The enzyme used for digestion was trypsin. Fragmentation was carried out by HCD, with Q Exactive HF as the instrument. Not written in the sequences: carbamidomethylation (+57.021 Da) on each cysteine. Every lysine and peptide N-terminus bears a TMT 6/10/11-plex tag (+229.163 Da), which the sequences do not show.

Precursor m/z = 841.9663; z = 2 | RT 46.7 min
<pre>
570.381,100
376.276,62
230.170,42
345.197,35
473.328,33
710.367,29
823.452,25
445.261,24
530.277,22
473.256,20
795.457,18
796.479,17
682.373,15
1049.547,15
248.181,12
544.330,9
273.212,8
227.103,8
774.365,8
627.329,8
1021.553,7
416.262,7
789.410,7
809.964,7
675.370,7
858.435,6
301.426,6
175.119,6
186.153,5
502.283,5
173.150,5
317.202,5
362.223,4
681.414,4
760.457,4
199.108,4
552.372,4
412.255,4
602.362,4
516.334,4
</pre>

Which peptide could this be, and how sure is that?
DQGPM(ox)LPEPPK - 0.99

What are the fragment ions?
  570.381 y3
  376.276 y1
  230.170 whole tag
  345.197 b1
  473.328 y2
  710.367 b5-CH4SO
  823.452 b6-CH4SO
  445.261 a2
  530.277 b3
  473.256 b2
  796.479 y5
  1049.547 b8-CH4SO
  227.103 int. PE
  774.365 b5
  627.329 b4
  809.964 prec-CH4SO++
  502.283 a3
  317.202 a1
  681.414 y4-H2O
  199.108 int. PE-CO
  552.372 y3-H2O

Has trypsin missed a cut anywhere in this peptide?
Missed cleavages: none.